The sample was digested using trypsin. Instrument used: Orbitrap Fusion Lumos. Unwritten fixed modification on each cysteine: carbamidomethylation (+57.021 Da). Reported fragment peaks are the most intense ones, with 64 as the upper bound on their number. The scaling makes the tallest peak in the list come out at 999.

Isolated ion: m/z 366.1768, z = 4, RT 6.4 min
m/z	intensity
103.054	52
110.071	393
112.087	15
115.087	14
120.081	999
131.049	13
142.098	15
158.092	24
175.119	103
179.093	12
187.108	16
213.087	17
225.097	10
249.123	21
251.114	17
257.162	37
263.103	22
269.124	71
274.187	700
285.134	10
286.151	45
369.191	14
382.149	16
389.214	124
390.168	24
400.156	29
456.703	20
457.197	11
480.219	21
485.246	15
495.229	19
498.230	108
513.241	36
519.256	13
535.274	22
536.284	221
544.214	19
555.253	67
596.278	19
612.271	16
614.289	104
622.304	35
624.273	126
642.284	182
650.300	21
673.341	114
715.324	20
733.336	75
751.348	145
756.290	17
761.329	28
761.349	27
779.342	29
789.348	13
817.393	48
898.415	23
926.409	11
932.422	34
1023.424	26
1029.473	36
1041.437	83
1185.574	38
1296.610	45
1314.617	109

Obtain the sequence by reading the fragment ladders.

The precursor has m/z 366.1768 and charge 4+, which gives a neutral mass of 1460.678 Da.

The y series goes from the C-terminus, and its starting value is water plus a proton (19.018):
y1 175.119: +156.101 = R
y2 274.187: +99.068 = V
y3 389.214: +115.027 = D
y4 536.284: +147.070 = F
y5 673.341: +137.057 = H
y7 817.393: +144.052 = possibly G + S (order not shown)
y8 932.422: +115.029 = D
y9 1029.473: +97.051 = P
y10 1185.574: +156.101 = R
y11 1314.617: +129.043 = E
Gap between the last y ion and the whole peptide (MH+): 147.07 = F

From the N-terminus, the b series, with one proton (1.007) as its origin:
b(n) 789.348: +788.341 = an open gap
b(n) 926.409: +137.061 = H

Combined: FERPD[144.052 Da]HFDVR. These steps give only the mass of each gap.

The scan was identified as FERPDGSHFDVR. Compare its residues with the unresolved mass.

GS accounts for the 144.052 gap (calc. 144.053).
The whole peptide comes to 1460.680 Da, against 1460.678 measured.

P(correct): 99%
Ions assigned: 175.119 [y1], 274.187 [y2], 389.214 [y3], 536.284 [y4], 673.341 [y5], 817.393 [y7], 932.422 [y8], 1029.473 [y9], 1185.574 [y10], 1314.617 [y11], 789.348 [b7], 926.409 [b8], 158.092 [y1-NH3], 257.162 [y2-NH3], 519.256 [y4-NH3], 1296.610 [y11-H2O], 513.241 [b4-NH3], 249.123 [a2], 898.415 [a8], 213.087 [internal PD], 225.097 [internal SH], 263.103 [internal FD], 285.134 [internal HF], 286.151 [internal ER], 369.191 [internal RPD], 498.230 [internal ERPD], 110.071 [immonium H], 112.087 [immonium R-NH3], 120.081 [immonium F]